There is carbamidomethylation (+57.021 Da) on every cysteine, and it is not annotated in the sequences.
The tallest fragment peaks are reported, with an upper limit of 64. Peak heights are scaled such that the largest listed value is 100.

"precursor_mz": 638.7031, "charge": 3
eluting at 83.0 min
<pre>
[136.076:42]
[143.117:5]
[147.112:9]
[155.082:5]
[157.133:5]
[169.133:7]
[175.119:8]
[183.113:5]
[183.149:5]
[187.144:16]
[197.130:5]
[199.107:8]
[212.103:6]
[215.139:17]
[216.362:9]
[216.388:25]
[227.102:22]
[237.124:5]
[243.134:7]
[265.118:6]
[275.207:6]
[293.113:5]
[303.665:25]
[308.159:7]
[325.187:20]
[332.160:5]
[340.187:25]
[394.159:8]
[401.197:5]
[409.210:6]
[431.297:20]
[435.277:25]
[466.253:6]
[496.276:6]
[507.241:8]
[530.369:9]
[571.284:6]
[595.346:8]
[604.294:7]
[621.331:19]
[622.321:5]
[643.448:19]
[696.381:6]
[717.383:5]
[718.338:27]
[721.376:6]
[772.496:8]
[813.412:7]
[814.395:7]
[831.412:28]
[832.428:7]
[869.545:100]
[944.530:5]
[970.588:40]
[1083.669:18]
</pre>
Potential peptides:
1) NPLTYEIITPELVGVKK [99%]
PTMs: none | Molecular formula: C89H148N20O26 | Theoretical neutral mass: 1913.0874 Da | Error: +0.1 ppm | Matched intensity: 78% | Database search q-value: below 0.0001 | Protein: 2-isopropylmalate synthase (leuA, A0AAX1K392) | Organism: Streptococcus mutans | Residues the ladder does not order: N1-P2, T4-E6, G14-V15
Assignments: 136.076 is Imm-Y, 147.112 is y1, 187.144 is int LT-CO, 197.130 is int LT-H2O, 199.107 is int TP, 212.103 is b2, 215.139 is int LT, 227.102 is int PE, 237.124 is int TY-CO, 243.134 is int EI, 265.118 is int TY, 275.207 is y2, 293.113 is int YE, 308.159 is b3-NH3, 325.187 is b3, 340.187 is int PEL, 394.159 is int TYE, 409.210 is b4-NH3, 431.297 is y4, 435.277 is y8++, 496.276 is int PELVG, 507.241 is int LTYE, 530.369 is y5, 571.284 is b5-H2O, 595.346 is int PELVGV, 604.294 is int PLTYE, 643.448 is y6, 717.383 is int PLTYEI, 718.338 is b6, 772.496 is y7, 813.412 is b7-H2O, 814.395 is b7-NH3, 831.412 is b7, 869.545 is y8, 970.588 is y9, 1083.669 is y10

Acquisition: The sample is from Streptococcus mutans serotype C. The sample: material: cytoplasmic membrane; medium: Terleckyj defined medium; genotype: wild type. Proteins were subjected to digestion with trypsin. Measurements were performed with Q Exactive HF as the instrument.